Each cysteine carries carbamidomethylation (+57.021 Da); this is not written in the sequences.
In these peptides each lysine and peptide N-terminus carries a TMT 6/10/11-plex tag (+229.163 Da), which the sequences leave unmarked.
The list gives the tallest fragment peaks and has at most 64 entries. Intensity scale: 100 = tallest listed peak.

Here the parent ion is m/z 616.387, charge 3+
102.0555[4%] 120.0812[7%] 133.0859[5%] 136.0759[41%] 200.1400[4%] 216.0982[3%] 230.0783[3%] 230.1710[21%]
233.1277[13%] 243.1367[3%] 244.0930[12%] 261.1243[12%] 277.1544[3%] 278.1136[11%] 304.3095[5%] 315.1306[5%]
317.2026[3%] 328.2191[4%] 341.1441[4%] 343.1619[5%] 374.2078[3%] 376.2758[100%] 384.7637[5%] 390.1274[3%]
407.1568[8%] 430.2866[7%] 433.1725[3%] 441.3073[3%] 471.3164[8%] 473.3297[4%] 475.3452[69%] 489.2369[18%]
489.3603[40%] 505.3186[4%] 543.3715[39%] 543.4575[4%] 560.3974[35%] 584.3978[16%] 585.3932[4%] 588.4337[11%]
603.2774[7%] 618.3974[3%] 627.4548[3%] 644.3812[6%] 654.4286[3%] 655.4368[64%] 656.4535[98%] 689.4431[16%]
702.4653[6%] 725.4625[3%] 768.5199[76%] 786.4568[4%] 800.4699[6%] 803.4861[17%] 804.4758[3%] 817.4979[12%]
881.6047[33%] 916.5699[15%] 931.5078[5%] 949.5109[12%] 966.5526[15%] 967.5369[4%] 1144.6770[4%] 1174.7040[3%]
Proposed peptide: LGALALIYNEALK
Confidence: very high, 99%
Formula: C81[13C]8H149N17[15N]2O22 | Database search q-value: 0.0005 | Source protein: Protein S100-A6 (S100a6, P05964) | Species: Rattus norvegicus | Measured neutral mass: 1846.139 Da | Peptide ends: one end was not made by the enzyme | Residues the ladder does not order: L1-A3
Labelled peaks: 102.0555 immonium E, 136.0759 immonium Y, 216.0982 int(NE-CO), 230.1710 tag ion, 244.0930 int(NE), 277.1544 int(IY), 278.1136 int(YN), 315.1306 int(NEA), 376.2758 y1, 407.1568 int(YNE), 471.3164 b3, 489.3603 y2, 543.3715 y3-NH3, 560.3974 y3, 584.3978 b4, 655.4368 b5, 689.4431 y4, 768.5199 b6, 786.4568 y5-NH3, 803.4861 y5, 881.6047 b7, 949.5109 y6-NH3, 966.5526 y6, 1174.7040 y8-H2O

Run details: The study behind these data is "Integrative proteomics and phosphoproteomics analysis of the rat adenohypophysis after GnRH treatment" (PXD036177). Species: Rattus norvegicus. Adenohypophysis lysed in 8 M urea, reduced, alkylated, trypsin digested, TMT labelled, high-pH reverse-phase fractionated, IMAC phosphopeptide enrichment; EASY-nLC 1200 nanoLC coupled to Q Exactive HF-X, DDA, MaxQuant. Protease used: trypsin. Ions fragmented via HCD.